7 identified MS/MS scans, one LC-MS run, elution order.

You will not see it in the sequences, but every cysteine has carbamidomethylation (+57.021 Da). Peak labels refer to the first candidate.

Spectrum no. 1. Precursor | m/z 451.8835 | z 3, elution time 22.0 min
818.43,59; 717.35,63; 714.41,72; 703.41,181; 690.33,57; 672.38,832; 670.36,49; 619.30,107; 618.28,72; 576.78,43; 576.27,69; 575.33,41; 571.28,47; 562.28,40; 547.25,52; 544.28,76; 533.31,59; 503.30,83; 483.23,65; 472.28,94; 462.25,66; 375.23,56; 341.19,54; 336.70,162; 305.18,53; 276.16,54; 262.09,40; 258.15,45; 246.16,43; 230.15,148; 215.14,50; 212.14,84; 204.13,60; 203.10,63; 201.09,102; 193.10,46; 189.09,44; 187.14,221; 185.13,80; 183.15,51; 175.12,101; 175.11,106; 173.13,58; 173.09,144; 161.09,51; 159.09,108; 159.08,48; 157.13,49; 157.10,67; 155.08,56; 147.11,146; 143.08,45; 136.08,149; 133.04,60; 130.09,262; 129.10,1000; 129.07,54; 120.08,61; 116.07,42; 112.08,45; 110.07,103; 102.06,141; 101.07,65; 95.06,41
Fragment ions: 147.11 -> y1 +K; 276.16 -> y2 +E; 690.33 -> y6; 818.43 -> y7 +K; 483.23 -> y8(2+) +M(ox); 576.27 -> y9(2+) +W; 203.10 -> b2 +TT; 129.10 -> y1-H2O; 130.09 -> y1-NH3; 258.15 -> y2-H2O; 544.28 -> y9-CH4SO(2+); 618.28 -> y10-NH3(2+); 175.11 -> a2; 102.06 -> immonium E; 159.09 -> immonium W
Peptide matches: {"TTWM(ox)KADEVEK": 0.99}
Modifications: oxidation on M4
Chemical formula: C58H92N14O21S
Residues whose order the peaks leave open: A6-V9

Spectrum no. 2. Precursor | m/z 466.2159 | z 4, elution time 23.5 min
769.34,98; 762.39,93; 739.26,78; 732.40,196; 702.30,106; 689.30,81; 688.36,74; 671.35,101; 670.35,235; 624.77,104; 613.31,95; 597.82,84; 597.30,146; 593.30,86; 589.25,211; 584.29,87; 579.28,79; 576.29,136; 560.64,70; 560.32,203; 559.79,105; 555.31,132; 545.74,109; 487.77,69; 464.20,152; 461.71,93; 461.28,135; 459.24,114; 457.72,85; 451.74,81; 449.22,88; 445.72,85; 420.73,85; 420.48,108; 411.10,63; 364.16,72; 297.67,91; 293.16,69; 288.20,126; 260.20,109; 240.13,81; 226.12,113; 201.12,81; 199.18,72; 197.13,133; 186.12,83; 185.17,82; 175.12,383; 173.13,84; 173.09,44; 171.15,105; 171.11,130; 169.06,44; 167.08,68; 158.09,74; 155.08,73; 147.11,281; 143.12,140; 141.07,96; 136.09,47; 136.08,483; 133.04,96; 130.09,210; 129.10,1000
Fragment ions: 147.11 -> y1 +K; 364.16 -> y3 +CG; 464.20 -> y7(2+); 545.74 -> y8(2+) +Y; 589.25 -> y9(2+) +S; 624.77 -> y10(2+) +A; 689.30 -> y11(2+) +E; 129.10 -> y1-H2O; 130.09 -> y1-NH3; 186.12 -> y2-H2O; 597.30 -> b5-NH3; 461.71 -> precursor-H2O(4+); 133.04 -> immonium C(cam); 136.08 -> immonium Y
Peptide matches: {"QLDKEASYYRDECGK": 0.99}
Modifications: only the fixed ones
Chemical formula: C78H120N22O29S
Residues whose order the peaks leave open: Q1-K4, Y9-E12, C13-G14

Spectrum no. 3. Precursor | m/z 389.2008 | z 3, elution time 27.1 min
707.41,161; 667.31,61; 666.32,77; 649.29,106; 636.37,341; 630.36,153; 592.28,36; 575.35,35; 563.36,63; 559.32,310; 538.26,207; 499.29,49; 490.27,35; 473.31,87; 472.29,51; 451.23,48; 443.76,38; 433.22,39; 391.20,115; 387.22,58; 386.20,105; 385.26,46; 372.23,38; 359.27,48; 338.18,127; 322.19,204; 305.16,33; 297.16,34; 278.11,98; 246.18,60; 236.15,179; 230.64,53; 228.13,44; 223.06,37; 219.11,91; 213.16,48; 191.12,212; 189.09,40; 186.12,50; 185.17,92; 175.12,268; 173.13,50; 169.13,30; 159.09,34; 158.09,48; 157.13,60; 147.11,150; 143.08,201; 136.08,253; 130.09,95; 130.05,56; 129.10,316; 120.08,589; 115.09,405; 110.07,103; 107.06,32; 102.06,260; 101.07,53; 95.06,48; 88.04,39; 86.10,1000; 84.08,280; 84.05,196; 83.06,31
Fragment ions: 175.12 -> y1 +R; 322.19 -> y2 +F; 451.23 -> y3 +E; 538.26 -> y4 +S; 667.31 -> y5 +E; 186.12 -> b2 +GK; 386.20 -> b4 +EA; 499.29 -> b5 +L; 158.09 -> y1-NH3; 305.16 -> y2-NH3; 433.22 -> y3-H2O; 649.29 -> y5-H2O; 297.16 -> b3-H2O; 84.05 -> immonium E-H2O; 84.08 -> immonium K-NH3; 86.10 -> immonium L/I; 102.06 -> immonium E; 120.08 -> immonium F
Peptide matches: {"GKEALESEFR": 0.99}
Modifications: none
Chemical formula: C50H80N14O18
Residues whose order the peaks leave open: G1-K2, E3-A4
Apparently also in the isolation window: AAYNLVK (2+, m/z 389.73): 143.08 -> b2; 147.11 -> y1; 246.18 -> y2; 359.27 -> y3; 473.31 -> y4; 636.37 -> y5; 707.41 -> y6

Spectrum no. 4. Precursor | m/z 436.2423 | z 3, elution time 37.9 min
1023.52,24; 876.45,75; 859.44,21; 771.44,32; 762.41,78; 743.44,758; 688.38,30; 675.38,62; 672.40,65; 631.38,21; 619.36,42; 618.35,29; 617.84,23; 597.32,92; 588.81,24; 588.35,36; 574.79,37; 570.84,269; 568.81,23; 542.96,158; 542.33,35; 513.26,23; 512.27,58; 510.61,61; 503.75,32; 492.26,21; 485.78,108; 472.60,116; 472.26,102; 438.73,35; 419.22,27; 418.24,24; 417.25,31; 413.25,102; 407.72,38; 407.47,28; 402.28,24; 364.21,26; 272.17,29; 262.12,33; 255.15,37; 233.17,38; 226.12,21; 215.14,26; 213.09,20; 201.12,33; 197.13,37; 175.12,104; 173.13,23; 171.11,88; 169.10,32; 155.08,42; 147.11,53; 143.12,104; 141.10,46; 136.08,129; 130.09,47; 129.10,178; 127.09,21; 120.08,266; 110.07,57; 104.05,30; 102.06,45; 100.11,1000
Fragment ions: 147.11 -> y1 +K; 402.28 -> y3 +RV; 588.35 -> y5 +AD; 675.38 -> y6 +S; 762.41 -> y7 +S; 876.45 -> y8 +N; 438.73 -> y8(2+); 1023.52 -> y9 +F; 512.27 -> y9(2+); 568.81 -> y10(2+) +L; 597.32 -> y11(2+) +G; 171.11 -> b2 +IG; 129.10 -> y1-H2O; 130.09 -> y1-NH3; 859.44 -> y8-NH3; 503.75 -> y9-NH3(2+); 588.81 -> y11-NH3(2+); 143.12 -> a2; 120.08 -> immonium F
Peptide matches: {"IGLFNSSADRVK": 0.99}
Modifications: none
Chemical formula: C57H95N17O18
Residues whose order the peaks leave open: A8-D9, R10-V11

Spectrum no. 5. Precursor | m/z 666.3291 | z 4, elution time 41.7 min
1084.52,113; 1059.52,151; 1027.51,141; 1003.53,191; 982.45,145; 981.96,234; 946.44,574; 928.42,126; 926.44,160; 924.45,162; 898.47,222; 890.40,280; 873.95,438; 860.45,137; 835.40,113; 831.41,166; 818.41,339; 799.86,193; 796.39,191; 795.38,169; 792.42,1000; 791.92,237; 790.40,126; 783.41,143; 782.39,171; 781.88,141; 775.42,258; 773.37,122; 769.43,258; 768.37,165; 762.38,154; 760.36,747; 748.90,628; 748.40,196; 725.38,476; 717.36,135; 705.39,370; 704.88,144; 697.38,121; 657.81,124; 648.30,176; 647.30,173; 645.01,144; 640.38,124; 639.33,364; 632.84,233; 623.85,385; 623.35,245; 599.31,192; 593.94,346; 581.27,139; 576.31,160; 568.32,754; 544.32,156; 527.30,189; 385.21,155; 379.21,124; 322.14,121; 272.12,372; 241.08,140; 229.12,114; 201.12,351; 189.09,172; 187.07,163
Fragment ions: 568.32 -> y10(2+); 379.21 -> y10(3+); 632.84 -> y11(2+) +E; 725.38 -> y13(2+) +GQ; 818.41 -> y15(2+) +GE; 527.30 -> b4; 640.38 -> b5 +L; 769.43 -> b6 +E; 385.21 -> b6(2+); 898.47 -> b7 +E; 1027.51 -> b8 +E; 1084.52 -> b9 +G; 982.45 -> b17(2+); 1059.52 -> y19-H2O(2+); 623.35 -> b5-NH3
Peptide matches: {"RQELLEEEGEGQEPPLEAERAPR": 0.90}
Modifications: none
Chemical formula: C111H180N34O42
Residues whose order the peaks leave open: R1-L4, G11-Q12, P14-E17, A18-R23

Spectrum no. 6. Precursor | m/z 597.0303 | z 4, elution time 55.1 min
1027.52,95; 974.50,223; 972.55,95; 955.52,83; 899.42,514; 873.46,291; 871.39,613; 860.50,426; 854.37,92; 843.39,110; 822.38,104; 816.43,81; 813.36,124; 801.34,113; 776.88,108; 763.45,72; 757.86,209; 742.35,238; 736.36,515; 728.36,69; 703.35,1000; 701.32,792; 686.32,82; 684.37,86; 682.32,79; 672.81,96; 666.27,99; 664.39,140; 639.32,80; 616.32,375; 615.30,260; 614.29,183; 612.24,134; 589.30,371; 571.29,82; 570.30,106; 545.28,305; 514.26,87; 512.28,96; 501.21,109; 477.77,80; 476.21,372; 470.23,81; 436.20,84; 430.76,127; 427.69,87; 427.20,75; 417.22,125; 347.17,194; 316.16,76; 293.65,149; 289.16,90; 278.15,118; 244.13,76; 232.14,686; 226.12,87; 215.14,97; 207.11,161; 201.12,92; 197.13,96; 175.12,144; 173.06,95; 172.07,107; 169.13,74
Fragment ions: 175.12 -> y1 +R; 232.14 -> y2 +G; 347.17 -> y3 +D; 476.21 -> y4 +E; 589.30 -> y5 +I; 736.36 -> y6 +F; 899.42 -> y7 +Y; 1027.52 -> y8 +K; 514.26 -> y8(2+); 615.30 -> y10(2+) +SD; 672.81 -> y11(2+) +D; 701.32 -> y12(2+) +G; 757.86 -> y13(2+) +L; 822.38 -> y14(2+) +E; 173.06 -> b2 +GD; 501.21 -> b5 +GRD; 614.29 -> b6 +L; 742.35 -> b7 +Q; 871.39 -> b8 +E; 436.20 -> b8(2+); 854.37 -> b8-NH3; 427.20 -> b8-H2O(2+); 427.69 -> b8-NH3(2+); 244.13 -> internal DK
Peptide matches: {"GDGRDLQELGDSDKYFIEDGR": 0.99}
Modifications: none
Chemical formula: C100H153N29O39
Residues whose order the peaks leave open: G1-D2, G3-D5, S12-D13

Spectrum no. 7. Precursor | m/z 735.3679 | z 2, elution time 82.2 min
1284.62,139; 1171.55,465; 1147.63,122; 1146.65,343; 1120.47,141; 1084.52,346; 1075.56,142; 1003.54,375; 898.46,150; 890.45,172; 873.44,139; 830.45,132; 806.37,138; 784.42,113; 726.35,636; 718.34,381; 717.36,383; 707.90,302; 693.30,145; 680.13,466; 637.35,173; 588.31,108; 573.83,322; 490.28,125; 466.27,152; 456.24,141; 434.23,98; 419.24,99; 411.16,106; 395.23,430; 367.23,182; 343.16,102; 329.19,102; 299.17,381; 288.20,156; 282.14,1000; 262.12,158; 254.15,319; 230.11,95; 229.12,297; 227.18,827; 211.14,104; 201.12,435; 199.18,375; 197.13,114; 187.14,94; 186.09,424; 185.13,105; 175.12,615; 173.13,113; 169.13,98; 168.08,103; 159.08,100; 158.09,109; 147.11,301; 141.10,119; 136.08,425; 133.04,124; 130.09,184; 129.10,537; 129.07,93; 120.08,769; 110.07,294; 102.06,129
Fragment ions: 175.12 -> y1 +R; 288.20 -> y2 +L; 419.24 -> y3 +M; 490.28 -> y4 +A; 637.35 -> y5 +F; 784.42 -> y6 +F; 898.46 -> y7 +N; 1084.52 -> y9 +GE; 1171.55 -> y10 +S; 1284.62 -> y11 +L; 186.09 -> b2 +QG; 299.17 -> b3 +L; 168.08 -> b2-H2O; 282.14 -> b3-NH3; 158.09 -> a2; 726.35 -> precursor-H2O(2+); 102.06 -> immonium E; 120.08 -> immonium F
Peptide matches: {"QGLSGENFFAMLR": 0.99}
Modifications: none
Chemical formula: C65H100N18O19S
Residues whose order the peaks leave open: Q1-G2, G5-E6

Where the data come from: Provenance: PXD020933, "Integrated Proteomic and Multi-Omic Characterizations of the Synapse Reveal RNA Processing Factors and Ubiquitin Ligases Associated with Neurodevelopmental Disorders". Species in the dataset: Homo sapiens and Mus musculus. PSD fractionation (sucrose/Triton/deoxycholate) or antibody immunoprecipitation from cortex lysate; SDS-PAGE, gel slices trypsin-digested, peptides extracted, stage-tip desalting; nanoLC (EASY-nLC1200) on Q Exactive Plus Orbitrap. Conditions of this sample: strain: hiPSC-derived induced neurons; material: induced neurons; time: 3 weeks; extract: postsynaptic density fraction. The protease here was trypsin. Fragment ions were generated by HCD.